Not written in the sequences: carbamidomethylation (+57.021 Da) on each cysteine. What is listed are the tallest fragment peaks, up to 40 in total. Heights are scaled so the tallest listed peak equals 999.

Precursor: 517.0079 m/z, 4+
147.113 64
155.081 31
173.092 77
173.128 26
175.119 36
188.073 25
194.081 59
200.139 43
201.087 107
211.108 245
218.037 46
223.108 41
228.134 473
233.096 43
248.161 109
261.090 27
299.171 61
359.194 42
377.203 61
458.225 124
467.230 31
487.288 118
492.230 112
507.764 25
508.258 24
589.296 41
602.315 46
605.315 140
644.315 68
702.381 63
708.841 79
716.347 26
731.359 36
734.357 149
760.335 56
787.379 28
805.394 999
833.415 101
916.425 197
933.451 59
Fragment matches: 147.113 y1 +K; 487.288 y5; 602.315 y6 +D; 731.359 y7 +E; 200.139 y2-18
Peptide call: ETGKPKGDATVSYEDPATAK
ID confidence: tentative
Could also be: none found
Neutral mass: 2064.002 Da

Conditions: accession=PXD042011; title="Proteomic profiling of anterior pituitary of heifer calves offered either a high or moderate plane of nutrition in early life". The specimen is from Bos taurus. Experimental condition: material: anterior pituitary; time: 21 weeks of age. Protein cleavage by trypsin. The fragmentation method was HCD, and the measurements were made on Q Exactive HF.